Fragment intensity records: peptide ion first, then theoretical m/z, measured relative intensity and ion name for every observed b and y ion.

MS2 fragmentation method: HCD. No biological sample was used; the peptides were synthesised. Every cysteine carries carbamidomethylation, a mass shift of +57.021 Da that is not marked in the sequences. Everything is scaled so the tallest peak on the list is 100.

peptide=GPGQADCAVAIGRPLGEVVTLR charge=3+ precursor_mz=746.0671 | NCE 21
155.081|20% <b2>
175.119|6% <y1>
212.103|10% <b3>
340.162|61% <b4>
411.199|28% <b5>
492.298|4% <y9++>
526.226|13% <b6>
570.348|5% <y10++>
587.388|3% <y5>
598.859|65% <y11++>
627.306|21% <b13++>
655.401|20% <y12++>
686.256|3% <b7>
690.920|61% <y13++>
757.293|4% <b8>
773.452|3% <y7>
775.972|20% <y15++>
825.407|4% <b17++>
855.988|36% <y16++>
913.501|66% <y17++>
927.399|4% <b10>
949.020|100% <y18++>
974.999|1% <b20++>
983.588|11% <y9>
1013.049|9% <y19++>
1031.541|2% <b21++>
1040.483|8% <b11>
1041.560|36% <y20++>

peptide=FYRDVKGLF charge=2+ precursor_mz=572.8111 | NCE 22
166.086|14% <y1>
279.170|4% <y2>
336.192|4% <y3>
405.219|6% <b6++>
433.730|6% <b7++>
464.287|5% <y4>
490.272|100% <b8++>
499.277|12% <y8++>
563.355|9% <y5>
582.267|15% <b4>
681.336|8% <b5>
809.430|27% <b6>
834.483|3% <y7>
866.452|7% <b7>
979.536|4% <b8>

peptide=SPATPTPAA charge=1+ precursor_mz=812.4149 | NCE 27
185.092|3% <b2>
256.129|7% <b3>
258.145|80% <y3>
357.177|40% <b4>
359.193|5% <y4>
454.230|4% <b5>
456.245|100% <y5>
555.277|55% <b6>
557.293|18% <y6>
628.330|2% <y7>
652.330|1% <b7>
723.367|11% <b8>
725.383|3% <y8>

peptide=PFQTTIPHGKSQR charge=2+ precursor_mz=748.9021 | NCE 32
175.119|7% <y1>
245.128|8% <b2>
373.187|17% <b3>
390.210|2% <y3>
474.235|4% <b4>
575.326|2% <y5>
626.841|7% <y11++>
700.376|11% <y12++>
809.438|100% <y7>
922.522|14% <y8>
1023.569|9% <y9>
1124.617|18% <y10>
1252.676|9% <y11>

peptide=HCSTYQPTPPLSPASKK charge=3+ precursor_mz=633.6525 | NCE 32
147.113|5% <y1>
275.208|1% <y2>
298.097|11% <b2>
325.124|4% <b5++>
362.240|1% <y3>
385.129|3% <b3>
389.153|9% <b6++>
414.253|10% <y8++>
437.679|3% <b7++>
462.779|72% <y9++>
486.177|17% <b4>
488.203|5% <b8++>
530.330|10% <y5>
617.362|8% <y6>
649.240|25% <b5>
730.446|4% <y7>
777.298|69% <b6>
827.499|30% <y8>
924.551|100% <y9>
975.399|10% <b8>
1025.599|3% <y10>
1122.652|10% <y11>

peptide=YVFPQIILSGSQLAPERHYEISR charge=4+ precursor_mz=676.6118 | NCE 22
263.139|32% <b2>
396.204|1% <y9+++>
410.207|12% <b3>
419.883|1% <y10+++>
457.577|1% <y11+++>
504.278|1% <y4>
529.274|1% <y13+++>
548.281|1% <y14+++>
577.292|2% <y15+++>
593.802|6% <y9++>
614.987|3% <y16+++>
629.320|5% <y10++>
635.319|1% <b5>
652.681|4% <y17+++>
667.341|1% <y5>
685.862|5% <y11++>
690.376|1% <y18+++>
733.062|2% <y19+++>
748.403|5% <b6>
749.892|2% <y12++>
765.413|64% <y20+++>
793.408|2% <y13++>
814.436|74% <y21+++>
814.765|100% <b21+++>
821.918|5% <y14++>
847.459|2% <y22+++>
861.487|4% <b7>
865.434|9% <y15++>
921.977|7% <y16++>
974.571|1% <b8>
978.518|3% <y17++>
1035.061|3% <y18++>

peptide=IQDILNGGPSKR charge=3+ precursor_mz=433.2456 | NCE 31
175.119|26% <y1>
242.150|32% <b2>
272.664|5% <y5++>
301.174|14% <y6++>
303.214|5% <y2>
357.177|40% <b3>
358.196|41% <y7++>
414.738|60% <y8++>
470.261|18% <b4>
471.280|32% <y9++>
487.299|32% <y4>
528.793|84% <y10++>
544.320|20% <y5>
583.345|4% <b5>
592.823|49% <y11++>
601.342|75% <y6>
715.385|100% <y7>
811.431|12% <b8>
828.469|56% <y8>
941.553|7% <y9>

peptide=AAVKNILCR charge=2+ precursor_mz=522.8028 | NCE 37
143.081|19% <b2>
175.119|15% <y1>
242.150|3% <b3>
281.163|1% <y4++>
335.150|10% <y2>
370.245|1% <b4>
402.231|25% <y6++>
448.234|24% <y3>
451.766|7% <y7++>
484.288|4% <b5>
487.284|4% <y8++>
561.318|28% <y4>
597.372|2% <b6>
675.361|100% <y5>
710.456|1% <b7>
803.456|50% <y6>
902.524|12% <y7>
973.561|1% <y8>

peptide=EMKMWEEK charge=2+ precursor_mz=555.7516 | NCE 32
147.113|53% <y1>
261.090|6% <b2>
276.155|68% <y2>
389.185|4% <b3>
405.198|26% <y3>
425.710|37% <y6++>
491.230|25% <y7++>
520.226|10% <b4>
591.277|80% <y4>
706.305|5% <b5>
722.318|100% <y5>
835.348|6% <b6>
850.413|57% <y6>
964.390|4% <b7>
981.453|4% <y7>

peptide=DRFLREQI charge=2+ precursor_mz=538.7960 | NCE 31
132.102|4% <y1>
260.160|1% <y2>
272.135|5% <b2>
344.698|6% <b5++>
409.219|12% <b6++>
419.204|2% <b3>
473.249|7% <b7++>
481.283|100% <y7++>
532.288|7% <b4>
545.304|6% <y4>
658.388|7% <y5>
805.457|19% <y6>
817.432|2% <b6>

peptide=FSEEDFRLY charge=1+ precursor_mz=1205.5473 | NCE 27
235.108|1% <b2>
295.165|1% <y2>
364.150|1% <b3>
451.266|3% <y3>
493.193|2% <b4>
598.335|100% <y4>
608.220|4% <b5>
713.362|10% <y5>
755.288|2% <b6>
842.404|11% <y6>
911.389|20% <b7>
971.447|1% <y7>
1024.473|12% <b8>
1058.479|1% <y8>